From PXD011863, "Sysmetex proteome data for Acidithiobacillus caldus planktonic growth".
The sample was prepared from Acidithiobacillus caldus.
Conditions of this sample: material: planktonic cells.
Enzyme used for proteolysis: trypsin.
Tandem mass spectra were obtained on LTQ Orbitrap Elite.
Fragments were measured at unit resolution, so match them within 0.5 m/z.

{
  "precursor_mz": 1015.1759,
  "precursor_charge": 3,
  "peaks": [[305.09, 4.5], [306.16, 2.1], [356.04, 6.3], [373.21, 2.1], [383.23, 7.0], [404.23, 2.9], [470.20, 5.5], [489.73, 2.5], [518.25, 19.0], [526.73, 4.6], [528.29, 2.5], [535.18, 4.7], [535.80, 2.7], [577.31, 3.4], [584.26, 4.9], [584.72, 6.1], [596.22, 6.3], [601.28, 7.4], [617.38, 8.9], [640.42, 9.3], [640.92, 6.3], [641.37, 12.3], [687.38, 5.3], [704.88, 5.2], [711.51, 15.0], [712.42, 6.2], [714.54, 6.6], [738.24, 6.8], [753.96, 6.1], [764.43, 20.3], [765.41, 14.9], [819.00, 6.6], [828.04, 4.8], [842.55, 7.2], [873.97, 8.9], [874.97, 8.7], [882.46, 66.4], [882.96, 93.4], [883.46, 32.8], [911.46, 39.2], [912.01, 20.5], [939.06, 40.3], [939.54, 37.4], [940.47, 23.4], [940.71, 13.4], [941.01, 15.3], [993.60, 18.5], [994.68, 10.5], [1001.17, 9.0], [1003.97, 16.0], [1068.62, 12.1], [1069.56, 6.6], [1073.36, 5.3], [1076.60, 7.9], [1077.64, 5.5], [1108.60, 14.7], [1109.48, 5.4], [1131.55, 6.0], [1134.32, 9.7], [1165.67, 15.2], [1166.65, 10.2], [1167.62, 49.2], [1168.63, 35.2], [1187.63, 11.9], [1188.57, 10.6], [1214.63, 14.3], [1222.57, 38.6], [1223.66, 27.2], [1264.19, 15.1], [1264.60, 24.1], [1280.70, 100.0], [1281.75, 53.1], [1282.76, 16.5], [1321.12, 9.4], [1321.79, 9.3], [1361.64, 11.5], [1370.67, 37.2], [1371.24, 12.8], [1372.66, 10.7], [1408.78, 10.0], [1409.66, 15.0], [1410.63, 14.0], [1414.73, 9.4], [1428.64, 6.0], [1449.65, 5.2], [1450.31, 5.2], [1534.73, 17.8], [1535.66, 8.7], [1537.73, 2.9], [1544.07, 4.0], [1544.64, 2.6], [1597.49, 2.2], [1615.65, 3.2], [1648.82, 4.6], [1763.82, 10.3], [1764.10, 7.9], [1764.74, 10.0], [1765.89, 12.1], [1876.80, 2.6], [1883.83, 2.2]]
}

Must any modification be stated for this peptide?
No modification to report.

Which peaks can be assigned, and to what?
305.09 = y(3); 404.23 = y(4); 518.25 = y(5); 617.38 = y(6); 764.43 = y(7); 993.60 = y(9); 1108.60 = y(10); 1165.67 = y(11); 1222.57 = y(12); 1408.78 = y(13); 704.88 = y(13)++; 1537.73 = y(14); 1763.82 = y(16); 882.46 = y(16)++; 1876.80 = y(17); 939.06 = y(17)++; 640.42 = b(5); 711.51 = b(6); 1068.62 = b(9); 1167.62 = b(10); 584.26 = b(10)++; 1280.70 = b(11); 640.92 = b(11)++; 753.96 = b(13)++; 911.46 = b(15)++; 1076.60 = b(19)++; 1321.12 = b(23)++; 1370.67 = b(24)++; 1648.82 = y(15)-H2O; 1131.55 = b(20)-H2O++; 1361.64 = b(24)-NH3++ or b(24)-H2O++; 712.42 = b(6) isotope; 994.68 = y(9) isotope; 1069.56 = b(9) isotope; 1109.48 = y(10) isotope; 1166.65 = y(11) isotope; 1168.63 = b(10) isotope; 1223.66 = y(12) isotope; 1281.75 = b(11) isotope

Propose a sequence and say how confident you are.
IRQELANQDVLPEEWGGDTQFVNVSAK
ID confidence: very high

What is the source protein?
Translation initiation factor IF-2 (infB, A0A1E7YJR0), residues 508 to 534.

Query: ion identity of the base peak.
The signal at m/z 1280.70 is annotated b(11): the first 11 residues (IRQELANQDVL), charge 1+.